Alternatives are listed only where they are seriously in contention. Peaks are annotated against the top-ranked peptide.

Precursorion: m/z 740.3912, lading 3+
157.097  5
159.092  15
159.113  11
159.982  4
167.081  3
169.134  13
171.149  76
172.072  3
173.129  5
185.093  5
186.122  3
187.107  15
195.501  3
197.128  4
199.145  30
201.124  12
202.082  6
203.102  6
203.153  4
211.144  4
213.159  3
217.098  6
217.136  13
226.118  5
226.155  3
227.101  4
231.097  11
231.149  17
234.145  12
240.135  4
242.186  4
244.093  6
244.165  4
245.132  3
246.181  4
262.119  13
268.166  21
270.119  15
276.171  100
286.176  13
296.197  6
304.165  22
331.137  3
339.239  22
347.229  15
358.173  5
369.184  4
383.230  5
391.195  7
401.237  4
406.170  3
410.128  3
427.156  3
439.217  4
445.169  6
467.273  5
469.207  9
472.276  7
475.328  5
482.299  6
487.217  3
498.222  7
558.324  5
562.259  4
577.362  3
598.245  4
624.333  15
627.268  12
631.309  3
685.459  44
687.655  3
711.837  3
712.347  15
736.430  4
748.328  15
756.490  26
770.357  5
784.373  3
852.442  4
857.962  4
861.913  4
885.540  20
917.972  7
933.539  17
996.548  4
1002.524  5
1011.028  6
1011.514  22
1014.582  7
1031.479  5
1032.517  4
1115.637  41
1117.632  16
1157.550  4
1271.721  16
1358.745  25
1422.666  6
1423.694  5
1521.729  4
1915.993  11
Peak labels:
y(2) +SK 234.145
y(3) +L 347.229
y(4) +K 475.328
y(6) +PL 685.459
y(7) +A 756.490
y(8) +E 885.540
y(9) +E 1014.582
y(10) +T 1115.637
y(10)++ 558.324
y(12) +GV 1271.721
y(13) +S 1358.745
y(14)++ +L 736.430
y(17)++ +GAD 857.962
y(19) +SN 1915.993
b(1) +[Carbamidomethyl]-V 157.097
b(2) +F 304.165
b(3) +S 391.195
b(5) +NG 562.259
b(7) +AD 748.328
a(2) 276.171
int. GAD 244.093
int. PLK 339.239
int. FSNG 406.170
Suggested sequence: [Carbamidomethyl]-VFSNGADLSGVTEEAPLKLSK
Est. probability: 90%
Competing matches: none
Formula: C97H159N25O34 | Calculated mass: 2218.1481 Da | Error: +1.6 ppm | Intensity explained: 40% | Cleavages seen: 16 of 20 | Protein: Alpha-1-antitrypsin (SERPINA1, P01009) | Stretches of unproven order: A6-D7, G10-V11, P16-L17, S20-K21

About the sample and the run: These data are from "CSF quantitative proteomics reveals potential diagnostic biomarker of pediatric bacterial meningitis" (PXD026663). Species of origin: Homo sapiens. Sample conditions: material: cerebrospinal fluid. Digestion protease: trypsin. The spectra were recorded on Q Exactive. Fragment peaks have been charge-reduced to 1+ wherever their charge could be determined.